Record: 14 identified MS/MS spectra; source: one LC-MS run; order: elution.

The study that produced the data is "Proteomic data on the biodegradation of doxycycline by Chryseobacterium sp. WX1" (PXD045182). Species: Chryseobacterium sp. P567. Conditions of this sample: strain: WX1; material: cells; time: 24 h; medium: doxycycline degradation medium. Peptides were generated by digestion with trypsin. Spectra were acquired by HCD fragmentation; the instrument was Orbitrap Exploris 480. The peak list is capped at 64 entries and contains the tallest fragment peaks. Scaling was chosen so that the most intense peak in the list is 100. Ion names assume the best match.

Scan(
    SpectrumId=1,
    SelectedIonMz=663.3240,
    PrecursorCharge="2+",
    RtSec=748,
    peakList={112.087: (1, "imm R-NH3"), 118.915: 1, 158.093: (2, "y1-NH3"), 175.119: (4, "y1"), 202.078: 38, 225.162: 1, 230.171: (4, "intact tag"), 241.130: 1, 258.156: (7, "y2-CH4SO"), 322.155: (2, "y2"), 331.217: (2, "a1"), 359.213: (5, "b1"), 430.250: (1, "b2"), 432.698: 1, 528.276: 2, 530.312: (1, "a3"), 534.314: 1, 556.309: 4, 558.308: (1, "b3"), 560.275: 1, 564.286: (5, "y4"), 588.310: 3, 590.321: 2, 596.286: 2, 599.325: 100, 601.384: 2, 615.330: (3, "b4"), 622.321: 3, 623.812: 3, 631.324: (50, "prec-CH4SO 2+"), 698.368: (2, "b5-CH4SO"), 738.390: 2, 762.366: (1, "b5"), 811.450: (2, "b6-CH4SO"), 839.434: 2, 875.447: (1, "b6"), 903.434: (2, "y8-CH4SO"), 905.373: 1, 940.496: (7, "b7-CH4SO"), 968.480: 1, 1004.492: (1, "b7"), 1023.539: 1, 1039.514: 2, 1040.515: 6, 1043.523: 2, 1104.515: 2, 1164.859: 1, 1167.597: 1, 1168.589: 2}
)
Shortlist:
#1 [TMT6plex]-EAQGM[Oxidation]LEM[Oxidation]R	90%
Modified residues: a TMT 6/10/11-plex tag on the N-terminus, oxidation on M5 and oxidation on M8; Calculated monoisotopic mass: 1324.6318 Da; Explained intensity: 36%; Measured neutral mass: 1324.633 Da; Order not fixed by the main ion series: none

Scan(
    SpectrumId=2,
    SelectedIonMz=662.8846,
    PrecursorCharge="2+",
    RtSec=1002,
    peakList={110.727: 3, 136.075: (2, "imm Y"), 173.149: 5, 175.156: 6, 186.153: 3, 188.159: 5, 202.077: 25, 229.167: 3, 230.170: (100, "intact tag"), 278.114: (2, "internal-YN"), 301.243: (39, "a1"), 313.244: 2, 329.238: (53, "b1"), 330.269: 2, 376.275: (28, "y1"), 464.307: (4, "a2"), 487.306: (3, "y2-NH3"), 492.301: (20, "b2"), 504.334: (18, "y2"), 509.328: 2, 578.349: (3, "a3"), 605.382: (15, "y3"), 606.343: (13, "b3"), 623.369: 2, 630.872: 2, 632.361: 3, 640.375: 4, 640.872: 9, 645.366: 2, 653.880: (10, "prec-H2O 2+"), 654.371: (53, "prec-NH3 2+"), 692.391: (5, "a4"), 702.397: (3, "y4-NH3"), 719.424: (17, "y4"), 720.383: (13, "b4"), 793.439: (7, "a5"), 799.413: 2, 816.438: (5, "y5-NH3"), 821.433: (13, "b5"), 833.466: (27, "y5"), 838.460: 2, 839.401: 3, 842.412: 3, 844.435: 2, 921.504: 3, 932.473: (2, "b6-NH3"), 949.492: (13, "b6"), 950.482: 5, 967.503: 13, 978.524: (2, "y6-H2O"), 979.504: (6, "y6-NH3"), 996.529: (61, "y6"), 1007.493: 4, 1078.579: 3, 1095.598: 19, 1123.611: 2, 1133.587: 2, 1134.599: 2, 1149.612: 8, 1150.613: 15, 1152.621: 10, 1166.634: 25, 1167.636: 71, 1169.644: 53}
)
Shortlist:
#1 [TMT6plex]-VYNNTQK[TMT6plex]	99%
Modified residues: a TMT 6/10/11-plex tag on the N-terminus and a TMT 6/10/11-plex tag on K7; Calculated monoisotopic mass: 1323.7552 Da; Explained intensity: 62%; Measured neutral mass: 1323.755 Da; Order not fixed by the main ion series: none

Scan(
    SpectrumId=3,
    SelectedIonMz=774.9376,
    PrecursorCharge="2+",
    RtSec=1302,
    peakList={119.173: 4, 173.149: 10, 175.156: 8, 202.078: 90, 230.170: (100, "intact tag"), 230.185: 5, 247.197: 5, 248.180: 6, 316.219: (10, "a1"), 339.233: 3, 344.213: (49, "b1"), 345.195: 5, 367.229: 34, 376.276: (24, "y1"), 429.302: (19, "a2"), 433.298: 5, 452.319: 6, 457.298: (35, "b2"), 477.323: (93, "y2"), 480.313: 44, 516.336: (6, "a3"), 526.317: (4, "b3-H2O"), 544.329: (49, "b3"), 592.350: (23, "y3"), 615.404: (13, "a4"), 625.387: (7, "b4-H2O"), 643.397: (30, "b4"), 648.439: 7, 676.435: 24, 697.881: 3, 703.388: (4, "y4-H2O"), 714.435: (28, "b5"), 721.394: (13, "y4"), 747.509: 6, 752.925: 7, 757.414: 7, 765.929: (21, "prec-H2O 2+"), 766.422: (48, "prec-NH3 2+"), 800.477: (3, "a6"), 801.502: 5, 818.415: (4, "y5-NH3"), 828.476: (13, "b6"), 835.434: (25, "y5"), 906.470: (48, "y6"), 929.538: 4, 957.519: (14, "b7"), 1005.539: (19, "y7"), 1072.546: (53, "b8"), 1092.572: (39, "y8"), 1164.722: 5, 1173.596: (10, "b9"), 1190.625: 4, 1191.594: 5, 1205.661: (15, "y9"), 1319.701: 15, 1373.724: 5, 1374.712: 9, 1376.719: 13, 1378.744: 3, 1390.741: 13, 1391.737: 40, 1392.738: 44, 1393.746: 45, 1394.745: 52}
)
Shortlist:
#1 [TMT6plex]-NLSVANEDTK[TMT6plex]	99%
Modified residues: a TMT 6/10/11-plex tag on the N-terminus and a TMT 6/10/11-plex tag on K10; Calculated monoisotopic mass: 1547.8561 Da; Explained intensity: 60%; Measured neutral mass: 1547.861 Da; Order not fixed by the main ion series: none

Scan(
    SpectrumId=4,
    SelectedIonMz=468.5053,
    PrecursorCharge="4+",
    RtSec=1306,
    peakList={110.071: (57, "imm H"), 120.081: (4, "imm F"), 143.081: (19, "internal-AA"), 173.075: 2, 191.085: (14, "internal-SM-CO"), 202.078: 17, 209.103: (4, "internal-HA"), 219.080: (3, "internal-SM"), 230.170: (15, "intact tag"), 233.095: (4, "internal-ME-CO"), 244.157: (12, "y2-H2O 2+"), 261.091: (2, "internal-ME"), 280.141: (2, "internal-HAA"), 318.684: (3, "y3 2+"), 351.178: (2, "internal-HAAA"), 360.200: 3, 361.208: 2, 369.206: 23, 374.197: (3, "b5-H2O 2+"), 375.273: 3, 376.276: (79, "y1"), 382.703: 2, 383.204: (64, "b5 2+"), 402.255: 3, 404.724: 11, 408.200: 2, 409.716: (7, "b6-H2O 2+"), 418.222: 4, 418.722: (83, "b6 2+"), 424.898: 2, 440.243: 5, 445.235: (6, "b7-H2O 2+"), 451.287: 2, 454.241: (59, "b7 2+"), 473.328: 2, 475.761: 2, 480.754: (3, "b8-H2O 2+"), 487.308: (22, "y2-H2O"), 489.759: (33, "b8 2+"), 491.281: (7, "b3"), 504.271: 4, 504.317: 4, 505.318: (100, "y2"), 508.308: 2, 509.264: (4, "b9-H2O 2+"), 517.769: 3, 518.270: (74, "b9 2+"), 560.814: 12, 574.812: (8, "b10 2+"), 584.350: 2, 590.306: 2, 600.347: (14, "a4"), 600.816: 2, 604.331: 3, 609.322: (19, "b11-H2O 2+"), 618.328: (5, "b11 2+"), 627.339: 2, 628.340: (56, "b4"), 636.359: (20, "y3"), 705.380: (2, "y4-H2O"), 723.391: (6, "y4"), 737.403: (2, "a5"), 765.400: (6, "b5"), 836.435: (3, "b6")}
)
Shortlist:
#1 [TMT6plex]-FGGHHAAAGLSMEK[TMT6plex]	99%
Modified residues: a TMT 6/10/11-plex tag on the N-terminus and a TMT 6/10/11-plex tag on K14; Calculated monoisotopic mass: 1869.9925 Da; Explained intensity: 87%; Measured neutral mass: 1869.992 Da; Order not fixed by the main ion series: F1-G3

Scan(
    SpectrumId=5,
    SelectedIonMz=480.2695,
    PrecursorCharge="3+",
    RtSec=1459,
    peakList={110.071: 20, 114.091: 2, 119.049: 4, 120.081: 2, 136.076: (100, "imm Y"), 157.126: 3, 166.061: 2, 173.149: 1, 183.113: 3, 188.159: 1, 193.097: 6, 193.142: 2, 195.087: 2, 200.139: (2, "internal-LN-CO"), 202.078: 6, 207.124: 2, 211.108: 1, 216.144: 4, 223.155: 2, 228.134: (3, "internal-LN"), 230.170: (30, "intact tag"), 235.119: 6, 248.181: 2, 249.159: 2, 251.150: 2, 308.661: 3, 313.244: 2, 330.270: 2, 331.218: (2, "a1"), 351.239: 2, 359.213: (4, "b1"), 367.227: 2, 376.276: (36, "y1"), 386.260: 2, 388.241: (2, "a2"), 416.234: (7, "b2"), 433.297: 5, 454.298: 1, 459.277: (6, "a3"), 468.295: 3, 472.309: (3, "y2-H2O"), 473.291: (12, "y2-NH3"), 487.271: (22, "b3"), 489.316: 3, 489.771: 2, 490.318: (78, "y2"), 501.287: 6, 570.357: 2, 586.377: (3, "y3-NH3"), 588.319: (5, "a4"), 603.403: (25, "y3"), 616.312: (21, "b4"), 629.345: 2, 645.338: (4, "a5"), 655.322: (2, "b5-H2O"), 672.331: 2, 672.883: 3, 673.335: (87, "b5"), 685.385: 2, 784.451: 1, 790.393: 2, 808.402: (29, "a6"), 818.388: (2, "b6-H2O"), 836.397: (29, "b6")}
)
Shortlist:
#1 [TMT6plex]-EGAEGYLNK[TMT6plex]	99%
Modified residues: a TMT 6/10/11-plex tag on the N-terminus and a TMT 6/10/11-plex tag on K9; Calculated monoisotopic mass: 1437.7869 Da; Explained intensity: 80%; Measured neutral mass: 1437.787 Da; Order not fixed by the main ion series: none

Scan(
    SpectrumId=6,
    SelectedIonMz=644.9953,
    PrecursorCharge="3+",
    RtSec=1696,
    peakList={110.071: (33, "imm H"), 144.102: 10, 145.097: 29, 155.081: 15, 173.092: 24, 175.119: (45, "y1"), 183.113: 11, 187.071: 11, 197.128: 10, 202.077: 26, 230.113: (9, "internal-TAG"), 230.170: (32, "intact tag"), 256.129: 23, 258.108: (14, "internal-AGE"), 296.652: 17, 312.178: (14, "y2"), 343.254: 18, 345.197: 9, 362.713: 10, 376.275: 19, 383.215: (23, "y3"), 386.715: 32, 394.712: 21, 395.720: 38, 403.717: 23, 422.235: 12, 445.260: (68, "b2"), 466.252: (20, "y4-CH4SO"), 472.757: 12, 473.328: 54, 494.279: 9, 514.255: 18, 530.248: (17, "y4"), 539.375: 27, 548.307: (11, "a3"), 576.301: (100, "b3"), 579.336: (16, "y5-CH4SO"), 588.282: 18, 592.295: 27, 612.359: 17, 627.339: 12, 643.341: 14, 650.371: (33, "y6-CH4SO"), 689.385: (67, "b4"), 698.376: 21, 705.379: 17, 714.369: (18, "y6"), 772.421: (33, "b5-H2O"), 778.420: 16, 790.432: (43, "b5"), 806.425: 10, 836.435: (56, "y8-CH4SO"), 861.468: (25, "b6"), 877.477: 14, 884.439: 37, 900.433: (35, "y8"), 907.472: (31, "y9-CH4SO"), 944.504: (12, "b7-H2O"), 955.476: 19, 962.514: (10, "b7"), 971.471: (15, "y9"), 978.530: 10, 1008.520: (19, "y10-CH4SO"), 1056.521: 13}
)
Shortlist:
#1 [TMT6plex]-SQMLTATAGEAIM[Oxidation]AHR	90%
Modified residues: a TMT 6/10/11-plex tag on the N-terminus and oxidation on M13; Calculated monoisotopic mass: 1931.9760 Da; Explained intensity: 52%; Measured neutral mass: 1931.964 Da; Order not fixed by the main ion series: S1-Q2, G9-E10, A11-I12

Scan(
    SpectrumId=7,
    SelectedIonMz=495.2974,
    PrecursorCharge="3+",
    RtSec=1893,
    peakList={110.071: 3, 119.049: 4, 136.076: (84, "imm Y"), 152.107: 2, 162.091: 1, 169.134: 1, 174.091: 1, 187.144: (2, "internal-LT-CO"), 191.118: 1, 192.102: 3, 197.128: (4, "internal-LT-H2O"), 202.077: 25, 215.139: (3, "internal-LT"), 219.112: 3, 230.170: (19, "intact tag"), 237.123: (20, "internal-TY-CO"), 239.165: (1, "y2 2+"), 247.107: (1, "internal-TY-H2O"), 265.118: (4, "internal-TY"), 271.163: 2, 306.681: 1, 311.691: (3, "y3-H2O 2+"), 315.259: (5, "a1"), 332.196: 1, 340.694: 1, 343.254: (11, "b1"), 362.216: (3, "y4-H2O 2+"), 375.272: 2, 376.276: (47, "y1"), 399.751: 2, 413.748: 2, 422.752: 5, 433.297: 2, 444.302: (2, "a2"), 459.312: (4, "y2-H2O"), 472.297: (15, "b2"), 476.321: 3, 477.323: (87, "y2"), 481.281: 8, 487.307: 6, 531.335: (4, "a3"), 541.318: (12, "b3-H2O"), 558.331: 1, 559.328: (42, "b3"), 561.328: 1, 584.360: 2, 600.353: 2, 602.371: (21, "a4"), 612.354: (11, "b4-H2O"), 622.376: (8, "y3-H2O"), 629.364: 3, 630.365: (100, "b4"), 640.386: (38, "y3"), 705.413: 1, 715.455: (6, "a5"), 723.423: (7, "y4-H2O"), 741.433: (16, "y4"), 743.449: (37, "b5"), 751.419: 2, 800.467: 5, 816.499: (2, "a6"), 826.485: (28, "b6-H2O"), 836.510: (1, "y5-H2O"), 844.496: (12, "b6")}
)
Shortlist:
#1 [TMT6plex]-IESALTYTK[TMT6plex]	99%
Modified residues: a TMT 6/10/11-plex tag on the N-terminus and a TMT 6/10/11-plex tag on K9; Calculated monoisotopic mass: 1482.8699 Da; Explained intensity: 87%; Protein: Outer membrane protein assembly factor BamD (bamD, A0A411DPC5); Location: 226-234; Measured neutral mass: 1482.870 Da; Order not fixed by the main ion series: none

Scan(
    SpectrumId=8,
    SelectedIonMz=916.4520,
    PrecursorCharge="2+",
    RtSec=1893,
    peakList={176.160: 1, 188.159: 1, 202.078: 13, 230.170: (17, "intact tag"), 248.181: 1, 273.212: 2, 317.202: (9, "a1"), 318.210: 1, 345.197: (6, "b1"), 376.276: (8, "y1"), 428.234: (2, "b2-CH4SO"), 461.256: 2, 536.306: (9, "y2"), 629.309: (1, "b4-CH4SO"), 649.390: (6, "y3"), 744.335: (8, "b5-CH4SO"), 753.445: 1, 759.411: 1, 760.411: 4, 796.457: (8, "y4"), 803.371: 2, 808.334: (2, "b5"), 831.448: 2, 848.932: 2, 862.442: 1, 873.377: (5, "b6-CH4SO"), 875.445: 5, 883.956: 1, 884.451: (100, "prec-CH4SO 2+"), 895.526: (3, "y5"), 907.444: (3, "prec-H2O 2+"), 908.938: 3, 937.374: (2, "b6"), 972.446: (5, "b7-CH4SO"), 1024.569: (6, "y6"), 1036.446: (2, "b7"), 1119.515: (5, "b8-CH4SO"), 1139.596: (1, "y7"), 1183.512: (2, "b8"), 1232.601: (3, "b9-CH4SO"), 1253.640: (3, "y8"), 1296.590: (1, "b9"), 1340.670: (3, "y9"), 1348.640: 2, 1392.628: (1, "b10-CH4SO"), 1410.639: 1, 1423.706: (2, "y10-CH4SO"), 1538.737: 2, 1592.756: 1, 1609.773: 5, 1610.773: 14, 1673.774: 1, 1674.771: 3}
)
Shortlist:
#1 [TMT6plex]-DM[Oxidation]SNDEVFLC[Carbamidomethyl]K[TMT6plex]	99%
Modified residues: a TMT 6/10/11-plex tag on the N-terminus, oxidation on M2, carbamidomethylation on C10 and a TMT 6/10/11-plex tag on K11; Calculated monoisotopic mass: 1830.8898 Da; Explained intensity: 75%; Measured neutral mass: 1830.889 Da; Order not fixed by the main ion series: none

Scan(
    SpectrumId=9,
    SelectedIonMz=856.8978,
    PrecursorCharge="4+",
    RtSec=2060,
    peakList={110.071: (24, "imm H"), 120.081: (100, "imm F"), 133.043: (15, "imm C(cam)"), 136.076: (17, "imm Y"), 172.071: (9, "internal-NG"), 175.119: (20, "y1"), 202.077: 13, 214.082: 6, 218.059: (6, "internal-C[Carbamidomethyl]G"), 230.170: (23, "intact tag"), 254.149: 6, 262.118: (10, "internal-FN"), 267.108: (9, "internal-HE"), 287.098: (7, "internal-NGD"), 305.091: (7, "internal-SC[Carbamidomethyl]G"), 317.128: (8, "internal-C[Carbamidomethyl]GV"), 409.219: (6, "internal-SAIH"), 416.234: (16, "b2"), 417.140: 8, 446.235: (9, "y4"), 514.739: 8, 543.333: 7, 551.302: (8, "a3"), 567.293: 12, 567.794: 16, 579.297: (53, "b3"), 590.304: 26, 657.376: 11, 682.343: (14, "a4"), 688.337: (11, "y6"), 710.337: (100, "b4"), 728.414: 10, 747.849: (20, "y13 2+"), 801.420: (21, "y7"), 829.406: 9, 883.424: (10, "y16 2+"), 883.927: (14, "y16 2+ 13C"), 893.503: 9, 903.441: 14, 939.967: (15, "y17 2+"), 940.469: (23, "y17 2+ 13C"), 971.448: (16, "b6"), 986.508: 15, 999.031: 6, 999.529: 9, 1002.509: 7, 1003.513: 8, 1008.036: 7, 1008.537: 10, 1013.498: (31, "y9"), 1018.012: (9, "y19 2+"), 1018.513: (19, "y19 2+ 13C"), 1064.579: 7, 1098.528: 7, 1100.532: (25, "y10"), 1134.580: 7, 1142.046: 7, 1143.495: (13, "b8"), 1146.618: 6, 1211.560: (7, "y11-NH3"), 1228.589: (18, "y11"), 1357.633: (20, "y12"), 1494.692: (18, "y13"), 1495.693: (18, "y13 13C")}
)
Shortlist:
#1 [TMT6plex]-GEYMFNGDSC[Carbamidomethyl]GVISAIHEQSPDINQGVDR	99%
Modified residues: a TMT 6/10/11-plex tag on the N-terminus and carbamidomethylation on C10; Calculated monoisotopic mass: 3423.5663 Da; Explained intensity: 75%; Measured neutral mass: 3423.562 Da; Order not fixed by the main ion series: G1-E2, F5-N6, G7-D8, S9-C10, G11-V12, S14-I16, P21-D22, N24-Q25, G26-D28

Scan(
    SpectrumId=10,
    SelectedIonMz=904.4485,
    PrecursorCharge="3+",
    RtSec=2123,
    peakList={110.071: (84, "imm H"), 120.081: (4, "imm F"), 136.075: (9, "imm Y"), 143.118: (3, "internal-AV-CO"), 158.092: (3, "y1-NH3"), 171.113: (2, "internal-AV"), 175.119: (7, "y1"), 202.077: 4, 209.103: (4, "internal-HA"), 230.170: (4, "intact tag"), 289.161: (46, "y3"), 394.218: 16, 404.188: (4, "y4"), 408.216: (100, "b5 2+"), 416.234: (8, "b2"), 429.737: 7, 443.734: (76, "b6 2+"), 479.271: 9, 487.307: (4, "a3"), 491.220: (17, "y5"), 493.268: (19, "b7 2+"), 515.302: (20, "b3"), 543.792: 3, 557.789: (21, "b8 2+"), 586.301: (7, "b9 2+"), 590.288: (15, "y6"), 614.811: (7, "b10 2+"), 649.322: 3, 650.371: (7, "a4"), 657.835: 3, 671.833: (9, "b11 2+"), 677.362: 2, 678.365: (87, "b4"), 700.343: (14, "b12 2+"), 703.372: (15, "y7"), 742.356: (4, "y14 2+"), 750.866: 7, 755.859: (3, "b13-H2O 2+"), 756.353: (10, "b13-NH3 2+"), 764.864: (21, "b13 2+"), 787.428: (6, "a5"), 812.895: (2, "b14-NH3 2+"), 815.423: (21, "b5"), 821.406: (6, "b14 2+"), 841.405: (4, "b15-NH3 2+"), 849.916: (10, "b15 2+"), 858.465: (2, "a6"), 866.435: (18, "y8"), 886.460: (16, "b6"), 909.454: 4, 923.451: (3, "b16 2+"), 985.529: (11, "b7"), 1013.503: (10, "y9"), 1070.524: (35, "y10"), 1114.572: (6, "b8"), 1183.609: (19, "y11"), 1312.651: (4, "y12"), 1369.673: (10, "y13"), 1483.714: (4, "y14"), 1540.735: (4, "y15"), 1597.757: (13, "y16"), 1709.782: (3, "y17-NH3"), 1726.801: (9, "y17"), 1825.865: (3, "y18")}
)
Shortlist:
#1 [TMT6plex]-GEVYHAVEGGNGELGFYLVSDGGR	99%
Modified residues: a TMT 6/10/11-plex tag on the N-terminus; Calculated monoisotopic mass: 2710.3190 Da; Explained intensity: 94%; Measured neutral mass: 2710.324 Da; Order not fixed by the main ion series: G1-E2

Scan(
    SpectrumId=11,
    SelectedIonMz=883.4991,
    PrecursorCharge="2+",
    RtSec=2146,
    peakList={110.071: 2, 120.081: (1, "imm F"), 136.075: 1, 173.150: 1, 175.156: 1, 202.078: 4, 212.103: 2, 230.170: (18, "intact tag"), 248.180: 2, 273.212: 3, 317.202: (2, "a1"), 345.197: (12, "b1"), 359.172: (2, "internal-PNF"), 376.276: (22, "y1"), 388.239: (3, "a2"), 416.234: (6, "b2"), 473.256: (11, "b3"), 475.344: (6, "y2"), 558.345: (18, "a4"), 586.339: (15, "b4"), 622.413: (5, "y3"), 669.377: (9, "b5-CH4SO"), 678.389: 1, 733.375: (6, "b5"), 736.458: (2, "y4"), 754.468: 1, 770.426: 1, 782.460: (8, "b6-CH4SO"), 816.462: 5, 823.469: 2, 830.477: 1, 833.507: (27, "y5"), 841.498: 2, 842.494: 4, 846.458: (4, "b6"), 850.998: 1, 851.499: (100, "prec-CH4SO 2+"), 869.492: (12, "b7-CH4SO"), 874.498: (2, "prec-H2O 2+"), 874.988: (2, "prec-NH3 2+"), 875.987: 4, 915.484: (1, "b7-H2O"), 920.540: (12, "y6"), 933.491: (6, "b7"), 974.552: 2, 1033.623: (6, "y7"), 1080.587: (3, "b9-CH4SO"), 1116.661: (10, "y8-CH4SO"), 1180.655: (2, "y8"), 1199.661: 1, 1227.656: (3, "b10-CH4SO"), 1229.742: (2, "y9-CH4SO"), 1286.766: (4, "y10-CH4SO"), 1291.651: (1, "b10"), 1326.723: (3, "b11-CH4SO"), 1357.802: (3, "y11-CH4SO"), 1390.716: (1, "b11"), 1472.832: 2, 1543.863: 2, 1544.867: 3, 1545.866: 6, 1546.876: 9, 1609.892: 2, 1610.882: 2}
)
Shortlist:
#1 [TMT6plex]-DAGIM[Oxidation]LSPNFVK[TMT6plex]	99%
Modified residues: a TMT 6/10/11-plex tag on the N-terminus, oxidation on M5 and a TMT 6/10/11-plex tag on K12; Calculated monoisotopic mass: 1764.9850 Da; Explained intensity: 83%; Measured neutral mass: 1764.984 Da; Order not fixed by the main ion series: none

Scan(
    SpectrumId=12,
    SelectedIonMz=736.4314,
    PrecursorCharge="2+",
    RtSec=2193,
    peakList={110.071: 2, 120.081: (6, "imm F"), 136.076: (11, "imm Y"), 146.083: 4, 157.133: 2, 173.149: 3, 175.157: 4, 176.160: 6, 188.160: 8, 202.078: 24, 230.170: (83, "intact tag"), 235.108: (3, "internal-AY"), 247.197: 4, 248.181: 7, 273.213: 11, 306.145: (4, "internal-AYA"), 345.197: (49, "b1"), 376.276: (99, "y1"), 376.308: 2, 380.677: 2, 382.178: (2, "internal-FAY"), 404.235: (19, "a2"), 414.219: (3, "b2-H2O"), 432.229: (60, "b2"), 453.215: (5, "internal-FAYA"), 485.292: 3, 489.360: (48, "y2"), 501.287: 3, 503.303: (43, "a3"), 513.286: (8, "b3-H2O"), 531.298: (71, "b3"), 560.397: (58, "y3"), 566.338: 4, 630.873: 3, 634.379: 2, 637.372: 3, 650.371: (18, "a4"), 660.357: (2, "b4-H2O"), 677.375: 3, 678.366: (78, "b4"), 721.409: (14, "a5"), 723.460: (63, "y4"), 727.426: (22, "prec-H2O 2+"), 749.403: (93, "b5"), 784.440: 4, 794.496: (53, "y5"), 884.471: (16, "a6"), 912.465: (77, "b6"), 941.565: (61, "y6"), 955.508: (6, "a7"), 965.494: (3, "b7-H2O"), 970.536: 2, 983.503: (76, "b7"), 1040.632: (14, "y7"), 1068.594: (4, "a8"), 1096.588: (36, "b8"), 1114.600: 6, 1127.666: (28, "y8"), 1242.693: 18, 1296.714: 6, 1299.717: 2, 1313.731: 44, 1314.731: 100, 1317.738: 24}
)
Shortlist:
#1 [TMT6plex]-DSVFAYAIK[TMT6plex]	99%
Modified residues: a TMT 6/10/11-plex tag on the N-terminus and a TMT 6/10/11-plex tag on K9; Calculated monoisotopic mass: 1470.8488 Da; Explained intensity: 80%; Measured neutral mass: 1470.848 Da; Order not fixed by the main ion series: none

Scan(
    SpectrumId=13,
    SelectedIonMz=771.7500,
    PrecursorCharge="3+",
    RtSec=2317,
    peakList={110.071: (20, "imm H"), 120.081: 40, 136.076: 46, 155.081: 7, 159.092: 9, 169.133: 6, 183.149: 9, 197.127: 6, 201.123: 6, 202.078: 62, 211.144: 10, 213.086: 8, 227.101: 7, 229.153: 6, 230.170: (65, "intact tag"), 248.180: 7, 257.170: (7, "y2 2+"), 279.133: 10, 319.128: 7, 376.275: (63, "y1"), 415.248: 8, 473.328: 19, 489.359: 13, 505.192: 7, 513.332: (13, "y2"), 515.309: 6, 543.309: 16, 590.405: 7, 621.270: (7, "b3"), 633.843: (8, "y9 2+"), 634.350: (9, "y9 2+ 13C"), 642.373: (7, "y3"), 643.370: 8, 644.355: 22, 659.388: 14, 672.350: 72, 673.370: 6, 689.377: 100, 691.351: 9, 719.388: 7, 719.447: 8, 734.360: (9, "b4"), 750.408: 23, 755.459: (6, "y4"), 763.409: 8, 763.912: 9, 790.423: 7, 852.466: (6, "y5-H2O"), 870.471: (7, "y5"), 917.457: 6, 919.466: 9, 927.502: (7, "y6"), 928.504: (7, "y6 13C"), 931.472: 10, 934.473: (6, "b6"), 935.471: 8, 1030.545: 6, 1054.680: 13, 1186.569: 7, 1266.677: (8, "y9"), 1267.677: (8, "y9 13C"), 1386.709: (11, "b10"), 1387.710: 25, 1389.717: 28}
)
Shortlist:
#1 [TMT6plex]-DM[Oxidation]EIISIPLEGDLEHK[TMT6plex]	99%
Modified residues: a TMT 6/10/11-plex tag on the N-terminus, oxidation on M2 and a TMT 6/10/11-plex tag on K16; Calculated monoisotopic mass: 2312.2339 Da; Explained intensity: 27%; Measured neutral mass: 2312.228 Da; Order not fixed by the main ion series: D1-E3, I5-S6, P8-E10

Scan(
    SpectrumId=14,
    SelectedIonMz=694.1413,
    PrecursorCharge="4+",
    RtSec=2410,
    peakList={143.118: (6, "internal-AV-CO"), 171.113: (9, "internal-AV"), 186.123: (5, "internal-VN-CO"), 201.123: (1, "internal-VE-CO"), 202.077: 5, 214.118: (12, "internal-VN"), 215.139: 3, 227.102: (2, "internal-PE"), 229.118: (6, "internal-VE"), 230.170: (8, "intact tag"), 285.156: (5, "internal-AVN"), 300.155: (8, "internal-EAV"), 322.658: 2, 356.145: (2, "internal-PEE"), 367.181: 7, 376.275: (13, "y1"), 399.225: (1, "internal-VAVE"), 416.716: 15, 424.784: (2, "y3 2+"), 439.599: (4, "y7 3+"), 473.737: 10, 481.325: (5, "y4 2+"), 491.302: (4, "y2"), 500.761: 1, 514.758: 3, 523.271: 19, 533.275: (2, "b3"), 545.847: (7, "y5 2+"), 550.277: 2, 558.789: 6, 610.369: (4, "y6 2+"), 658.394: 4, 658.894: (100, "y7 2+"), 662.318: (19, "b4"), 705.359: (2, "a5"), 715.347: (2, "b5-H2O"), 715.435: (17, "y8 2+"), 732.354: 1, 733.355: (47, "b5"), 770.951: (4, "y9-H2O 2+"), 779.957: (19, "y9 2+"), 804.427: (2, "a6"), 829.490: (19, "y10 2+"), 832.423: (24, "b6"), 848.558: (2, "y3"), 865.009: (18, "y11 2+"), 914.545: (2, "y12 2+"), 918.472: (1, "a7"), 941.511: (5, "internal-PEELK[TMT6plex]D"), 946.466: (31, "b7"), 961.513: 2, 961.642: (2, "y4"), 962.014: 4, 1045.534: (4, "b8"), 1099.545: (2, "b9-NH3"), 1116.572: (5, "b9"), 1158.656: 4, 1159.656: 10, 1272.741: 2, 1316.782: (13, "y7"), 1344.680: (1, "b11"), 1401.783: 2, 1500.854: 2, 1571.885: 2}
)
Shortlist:
#1 [TMT6plex]-DTSEAVNVAVEIPEELK[TMT6plex]DK[TMT6plex]	99%
Modified residues: a TMT 6/10/11-plex tag on the N-terminus, a TMT 6/10/11-plex tag on K17 and a TMT 6/10/11-plex tag on K19; Calculated monoisotopic mass: 2772.5365 Da; Explained intensity: 81%; Protein: 2Fe-2S iron-sulfur cluster binding domain-containing protein (EU348_20020, A0A411DSN3); Location: 15-33; Measured neutral mass: 2772.536 Da; Order not fixed by the main ion series: D1-S3